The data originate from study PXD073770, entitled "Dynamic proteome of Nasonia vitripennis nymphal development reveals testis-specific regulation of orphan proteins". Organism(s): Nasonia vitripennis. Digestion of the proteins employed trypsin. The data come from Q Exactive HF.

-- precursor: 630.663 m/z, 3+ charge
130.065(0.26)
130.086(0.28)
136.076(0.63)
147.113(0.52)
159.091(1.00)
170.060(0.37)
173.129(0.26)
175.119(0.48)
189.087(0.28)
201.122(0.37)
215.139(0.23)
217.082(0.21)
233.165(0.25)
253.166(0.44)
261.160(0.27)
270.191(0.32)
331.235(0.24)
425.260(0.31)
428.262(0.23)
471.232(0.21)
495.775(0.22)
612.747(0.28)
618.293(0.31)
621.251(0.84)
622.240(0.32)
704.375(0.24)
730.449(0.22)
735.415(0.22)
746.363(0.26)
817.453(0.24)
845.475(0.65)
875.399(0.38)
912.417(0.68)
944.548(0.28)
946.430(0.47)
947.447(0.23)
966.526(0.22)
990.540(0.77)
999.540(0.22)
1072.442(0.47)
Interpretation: ARENFQEAVDNATIAIK (99%)
Mods: none
Explained intensity: 26%
Bond coverage: 9 of 16
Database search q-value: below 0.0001
Identified fragments:
y1-NH3+	130.09
y1+	147.11
y3+	331.24
b4+	471.23
b5+	618.29
y7+	730.45
b6+	746.36
y8+	845.48
b7+	875.40
y9+	944.55
b8+	946.43